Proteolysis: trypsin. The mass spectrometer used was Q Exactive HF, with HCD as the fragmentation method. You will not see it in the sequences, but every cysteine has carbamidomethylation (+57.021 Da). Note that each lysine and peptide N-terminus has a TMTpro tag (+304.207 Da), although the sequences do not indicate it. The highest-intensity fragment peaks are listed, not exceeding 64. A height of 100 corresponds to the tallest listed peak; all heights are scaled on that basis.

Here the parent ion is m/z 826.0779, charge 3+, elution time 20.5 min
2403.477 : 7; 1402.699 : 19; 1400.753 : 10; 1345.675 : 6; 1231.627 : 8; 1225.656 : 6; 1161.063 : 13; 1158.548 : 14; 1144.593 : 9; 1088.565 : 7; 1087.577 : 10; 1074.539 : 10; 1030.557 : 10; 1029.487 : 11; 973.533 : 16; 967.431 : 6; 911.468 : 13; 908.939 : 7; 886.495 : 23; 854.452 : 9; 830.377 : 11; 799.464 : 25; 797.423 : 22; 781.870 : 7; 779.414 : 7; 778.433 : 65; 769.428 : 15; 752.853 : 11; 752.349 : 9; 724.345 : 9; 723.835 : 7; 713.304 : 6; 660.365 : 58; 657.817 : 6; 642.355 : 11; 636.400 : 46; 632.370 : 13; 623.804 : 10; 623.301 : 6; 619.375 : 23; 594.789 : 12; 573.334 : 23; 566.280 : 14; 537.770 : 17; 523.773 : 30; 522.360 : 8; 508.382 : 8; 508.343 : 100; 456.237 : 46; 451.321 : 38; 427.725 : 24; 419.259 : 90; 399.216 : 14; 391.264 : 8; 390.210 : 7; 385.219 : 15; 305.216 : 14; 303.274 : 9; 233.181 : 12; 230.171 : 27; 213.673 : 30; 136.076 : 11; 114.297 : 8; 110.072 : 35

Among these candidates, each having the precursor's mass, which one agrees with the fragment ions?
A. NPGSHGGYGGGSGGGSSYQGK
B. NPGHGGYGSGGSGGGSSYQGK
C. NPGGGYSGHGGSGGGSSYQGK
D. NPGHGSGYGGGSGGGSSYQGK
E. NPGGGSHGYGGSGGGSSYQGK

Option: A; peptide: NPGSHGGYGGGSGGGSSYQGK. Matched ions (b and y): 30 for A, 19 for B, 19 for C, 26 for D and 21 for E.

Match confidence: 0.99
Fragment annotation: 110.072 -> imm H, 136.076 -> imm Y, 305.216 -> cleaved tag, 390.210 -> b5-18(2+), 391.264 -> a1, 399.216 -> b5(2+), 419.259 -> b1, 427.725 -> b6(2+), 451.321 -> y1, 456.237 -> b7(2+), 508.343 -> y2, 537.770 -> b8(2+), 566.280 -> b9(2+), 573.334 -> b3, 594.789 -> b10(2+), 619.375 -> y3-17, 623.301 -> b11(2+), 632.370 -> a4, 636.400 -> y3, 642.355 -> b4-18, 657.817 -> b12-18(2+), 660.365 -> b4, 723.835 -> b14(2+), 752.349 -> b15(2+), 752.853 -> b15(2+)+i, 769.428 -> a5, 779.414 -> b5-18, 797.423 -> b5, 799.464 -> y4, 830.377 -> b17-18(2+), 854.452 -> b6, 886.495 -> y5, 908.939 -> y17(2+), 911.468 -> b7, 973.533 -> y6, 1029.487 -> y20(2+), 1030.557 -> y7, 1074.539 -> b8, 1087.577 -> y8, 1144.593 -> y9, 1231.627 -> y10, 1345.675 -> y12, 1402.699 -> y13